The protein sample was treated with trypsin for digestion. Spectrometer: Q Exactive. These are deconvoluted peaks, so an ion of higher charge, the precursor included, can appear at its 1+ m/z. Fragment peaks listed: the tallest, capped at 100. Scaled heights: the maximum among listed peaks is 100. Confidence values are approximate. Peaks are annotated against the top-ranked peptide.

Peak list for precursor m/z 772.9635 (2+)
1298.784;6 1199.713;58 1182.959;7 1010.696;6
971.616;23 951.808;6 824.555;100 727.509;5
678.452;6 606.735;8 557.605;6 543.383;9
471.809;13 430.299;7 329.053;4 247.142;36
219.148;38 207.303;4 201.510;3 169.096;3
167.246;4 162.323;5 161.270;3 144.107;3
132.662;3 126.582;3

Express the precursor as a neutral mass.
1543.912 Da [(m/z − 1.00728) × 2].

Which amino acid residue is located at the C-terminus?
K, lysine.

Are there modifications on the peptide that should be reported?
No.

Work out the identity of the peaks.
169.096 = internal PA, 219.148 = a2, 247.142 = b2, 430.299 = y4, 543.383 = y5, 727.509 = y7, 824.555 = y8, 971.616 = y9, 1199.713 = y11, 1298.784 = y12

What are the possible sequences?
VFVNNFPAILGLLK
Conf.: 0.99
Close rivals: n/a

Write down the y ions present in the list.
y4, y5, y7, y8, y9, y11 and y12.